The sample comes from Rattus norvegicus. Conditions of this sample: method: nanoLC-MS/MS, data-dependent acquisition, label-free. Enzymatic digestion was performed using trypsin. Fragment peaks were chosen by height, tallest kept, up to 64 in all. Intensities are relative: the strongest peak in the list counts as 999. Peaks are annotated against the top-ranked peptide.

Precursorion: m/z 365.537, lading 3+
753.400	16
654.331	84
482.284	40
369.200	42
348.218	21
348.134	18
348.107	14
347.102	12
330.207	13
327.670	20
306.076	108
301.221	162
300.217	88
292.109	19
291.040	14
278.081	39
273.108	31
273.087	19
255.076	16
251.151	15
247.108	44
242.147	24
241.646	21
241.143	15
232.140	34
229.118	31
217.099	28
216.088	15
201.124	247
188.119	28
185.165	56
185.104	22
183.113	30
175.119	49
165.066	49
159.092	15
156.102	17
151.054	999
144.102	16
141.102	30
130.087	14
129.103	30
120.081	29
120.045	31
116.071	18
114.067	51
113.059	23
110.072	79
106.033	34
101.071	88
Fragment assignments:
imm H 110.07
y1 175.12
y3^2 185.10
a2 201.12
b2 229.12
y2 232.14
y4^2 241.65
y6^2 327.67
y3 369.20
y4 482.28
y6 654.33
y7 753.40
Plausible peptides:
1. DLLVGDLHGR 99%
Modified residues: none
Formula: C47H79N15O15
Monoisotopic mass: 1093.5880 Da
Backbone bonds with an ion: 7 of 9
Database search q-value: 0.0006
Measured neutral mass: 1093.589 Da
Order taken from the database: D1-L2, G5-D6